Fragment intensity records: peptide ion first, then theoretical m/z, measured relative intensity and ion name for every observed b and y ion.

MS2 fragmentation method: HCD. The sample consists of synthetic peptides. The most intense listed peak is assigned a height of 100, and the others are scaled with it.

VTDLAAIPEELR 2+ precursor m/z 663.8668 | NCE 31
175.1190, 6 y1
201.1234, 15 b2
288.2030, 8 y2
316.1503, 34 b3
417.2456, 3 y3
429.2344, 7 b4
500.2715, 9 b5
571.3086, 15 b6
643.3409, 100 y5
684.3926, 3 b7
756.4250, 28 y6
827.4622, 56 y7
898.4993, 46 y8
1011.5833, 9 y9
1126.6102, 16 y10
1227.6580, 2 y11

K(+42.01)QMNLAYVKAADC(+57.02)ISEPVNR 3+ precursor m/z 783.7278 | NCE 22
299.1714, 60 b2
430.2119, 15 b3
485.2831, 34 y4
487.7398, 3 y8++
544.2548, 4 b4
595.3235, 15 b10++
614.3256, 12 y5
630.8421, 5 b11++
657.3389, 18 b5
680.3379, 23 y12++
688.3556, 43 b12++
701.3577, 46 y6
728.3760, 12 b6
729.8721, 14 y13++
768.3709, 5 b13++
811.4037, 27 y14++
814.4418, 11 y7
824.9129, 5 b14++
846.9223, 40 y15++
891.4393, 4 b7
903.4644, 20 y16++
932.9503, 9 b16++
960.4858, 27 y17++
974.4724, 38 y8
990.5077, 13 b8
1026.0061, 100 y18++
1089.4994, 18 y9
1090.0354, 13 y19++
1160.5365, 10 y10
1231.5736, 11 y11

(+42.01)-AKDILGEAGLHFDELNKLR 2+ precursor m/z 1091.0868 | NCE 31
175.1190, 32 y1
242.1499, 8 b2
288.2030, 16 y2
357.1768, 100 b3
416.2980, 13 y3
470.2609, 72 b4
530.3409, 18 y4
583.3450, 23 b5
586.3146, 6 y9++
640.3665, 4 b6
643.4250, 22 y5
671.3673, 4 y11++
706.8859, 6 y12++
769.4091, 12 b7
771.4072, 5 y13++
772.4676, 74 y6
799.9179, 22 y14++
840.4462, 14 b8
856.4600, 34 y15++
887.4945, 29 y7
913.0020, 62 y16++
970.5154, 31 y17++
1004.0309, 3 b18++
1010.5517, 12 b10
1034.5629, 80 y8
1147.6106, 22 b11
1171.6218, 86 y9
1284.7059, 20 y10
1294.6790, 12 b12
1341.7274, 67 y11
1409.7059, 18 b13
1412.7645, 62 y12
1538.7485, 5 b14
1541.8070, 16 y13
1598.8285, 74 y14
1651.8326, 2 b15
1711.9126, 23 y15
1765.8755, 3 b16
1824.9967, 4 y16
1940.0236, 2 y17

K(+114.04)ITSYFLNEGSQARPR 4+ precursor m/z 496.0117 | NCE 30
175.1190, 2 y1
272.1717, 4 y2
314.1879, 1 y5++
356.2292, 2 b2
357.7039, 2 y6++
386.2146, 26 y7++
450.7359, 22 y8++
457.2769, 2 b3
507.7574, 100 y9++
544.3090, 6 b4
564.2994, 48 y10++
637.8336, 15 y11++
707.3723, 25 b5
719.3653, 2 y12++
762.8813, 2 y13++
771.4220, 1 y7
854.4407, 19 b6
855.4339, 9 b14++
967.5247, 2 b7

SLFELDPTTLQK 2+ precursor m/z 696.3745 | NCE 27
147.1128, 7 y1
201.1234, 39 b2
275.1714, 7 y2
344.2054, 3 y6++
348.1918, 26 b3
388.2554, 6 y3
458.2609, 2 y8++
477.2344, 30 b4
489.3031, 6 y4
590.3184, 10 b5
596.3164, 30 y10++
687.4036, 100 y6
705.3454, 8 b6
802.4305, 81 y7
915.5146, 78 y8
1044.5571, 51 y9
1117.5775, 1 b10
1191.6256, 44 y10
1245.6361, 1 b11

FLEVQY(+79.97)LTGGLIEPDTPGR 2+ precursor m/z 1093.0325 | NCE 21
329.1932, 22 y3
390.2024, 3 b3
430.2408, 9 y4
489.2708, 5 b4
617.3293, 2 b5
642.3206, 100 y6
771.3632, 52 y7
848.9008, 5 y15++
860.3590, 8 b6
884.4472, 20 y8
898.4349, 8 y16++
962.9562, 2 y17++
973.4431, 15 b7
997.5313, 7 y9
1054.5527, 14 y10
1074.4907, 15 b8
1111.5742, 20 y11
1131.5122, 6 b9
1188.5337, 8 b10
1212.6219, 20 y12
1301.6177, 18 b11
1325.7059, 10 y13
1414.7018, 34 b12
1543.7444, 51 b13
1568.7356, 5 y14
1696.7942, 3 y15

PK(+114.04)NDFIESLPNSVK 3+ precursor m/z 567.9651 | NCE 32
147.1128, 3 y1
246.1812, 2 y2
272.6581, 9 y5++
285.1375, 2 b4++
333.2133, 8 y3
340.1979, 4 b2
358.6718, 4 b5++
415.2138, 2 b6++
447.2562, 6 y4
454.2408, 4 b3
523.2511, 2 b8++
544.3090, 100 y5
567.3137, 1 y10++
569.2678, 19 b4
657.3930, 9 y6
716.3362, 93 b5
744.4250, 41 y7
829.4203, 27 b6
873.4677, 45 y8
958.4629, 3 b7
986.5517, 5 y9
1045.4949, 4 b8

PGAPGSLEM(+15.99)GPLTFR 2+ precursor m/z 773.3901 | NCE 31
155.0815, 28 b2
175.1190, 5 y1
226.1186, 28 b3
322.1874, 5 y2
323.1714, 4 b4
380.1928, 3 b5
423.2350, 6 y3
467.2249, 3 b6
580.3090, 3 b7
612.3081, 1 y11++
633.3719, 7 y5
660.8345, 100 y12++
690.3933, 19 y6
696.3530, 11 y13++
709.3515, 2 b8
837.4287, 12 y7
966.4713, 15 y8
1079.5554, 8 y9
1166.5874, 5 y10
1223.6089, 11 y11
1224.5929, 3 b13
1320.6616, 22 y12
1448.7202, 3 y14

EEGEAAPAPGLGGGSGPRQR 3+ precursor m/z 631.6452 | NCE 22
259.0925, 4 b2
436.2283, 2 y9++
445.1565, 2 b4
516.1936, 2 b5
569.8074, 6 y12++
587.2308, 6 b6
605.3260, 1 y13++
653.8524, 100 y14++
689.3709, 23 y15++
724.8895, 24 y16++
789.4108, 2 y17++
817.9215, 16 y18++

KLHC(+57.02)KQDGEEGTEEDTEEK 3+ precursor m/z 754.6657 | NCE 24
147.1128, 13 y1
242.1863, 13 b2
276.1554, 33 y2
379.2452, 17 b3
398.2184, 12 b6++
455.7318, 51 b7++
484.2426, 14 b8++
506.2457, 34 y4
548.7639, 67 b9++
583.7384, 9 y10++
613.2852, 100 b10++
621.2726, 13 y5
641.7959, 24 b11++
692.3197, 25 b12++
750.3152, 20 y6
756.8410, 30 b13++
821.3623, 16 b14++
862.3607, 10 y15++
878.8758, 31 b15++
879.3578, 53 y7
910.4564, 7 b7
929.3996, 12 b16++
942.3760, 12 y16++
980.4055, 25 y8
993.9209, 40 b17++
1010.9055, 59 y17++
1037.4269, 59 y9
1058.4423, 41 b18++
1067.4475, 32 y18++
1166.4695, 30 y10
1352.5336, 25 y12

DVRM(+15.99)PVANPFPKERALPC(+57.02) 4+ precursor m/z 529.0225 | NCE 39
179.0485, 42 y1
186.1055, 8 b3++
215.1026, 10 b2
259.6232, 55 b4++
276.1013, 90 y2
308.1496, 11 b5++
357.6838, 3 b6++
371.2037, 51 b3
373.1989, 3 y9+++
389.1853, 2 y3
393.2024, 1 b7++
437.2342, 3 y7++
450.2238, 1 b8++
485.7606, 29 y8++
500.2660, 2 y13+++
518.2391, 100 b4
559.2948, 7 y9++
607.8212, 16 y10++
615.2919, 2 b5
616.3235, 6 y5
664.8427, 4 y11++
700.3612, 8 y12++
714.3604, 5 b6
745.3661, 9 y6
785.3975, 5 b7
873.4611, 9 y7
899.4404, 3 b8
970.5139, 86 y8
1117.5823, 8 y9
1214.6350, 12 y10

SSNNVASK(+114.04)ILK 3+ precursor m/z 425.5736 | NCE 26
147.1128, 32 y1
175.0713, 19 b2
187.1441, 9 y3++
260.1969, 22 y2
289.1143, 2 b3
308.2130, 2 y4++
351.7291, 10 y5++
373.2809, 16 y3
387.2476, 10 y6++
403.1572, 52 b4
436.7818, 4 y7++
493.8033, 9 y8++
502.2256, 41 b5
508.2620, 1 b9++
550.8248, 14 y9++
573.2627, 5 b6
594.3408, 11 y10++
615.4188, 18 y4
660.2947, 2 b7
702.4509, 100 y5
773.4880, 79 y6
872.5564, 12 y7
902.4326, 4 b8
986.5993, 3 y8
1015.5167, 3 b9

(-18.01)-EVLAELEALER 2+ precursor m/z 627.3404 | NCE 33
175.1190, 20 y1
211.1077, 3 b2
304.1616, 16 y2
324.1918, 100 b3
365.7083, 2 y6++
395.2289, 42 b4
417.2456, 16 y3
488.2827, 47 y4
524.2715, 15 b5
617.3253, 61 y5
637.3555, 3 b6
730.4094, 81 y6
766.3981, 1 b7
859.4520, 61 y7
930.4891, 33 y8
1043.5731, 2 y9

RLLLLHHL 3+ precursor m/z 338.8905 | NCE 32
132.1019, 6 y1
203.6135, 2 y3++
260.1555, 2 y4++
269.1608, 100 y2
270.1924, 72 b2
383.2765, 93 b3
406.2197, 26 y3
496.3606, 30 b4
519.3038, 7 y4
609.4446, 8 b5
632.3879, 2 y5
746.5035, 9 b6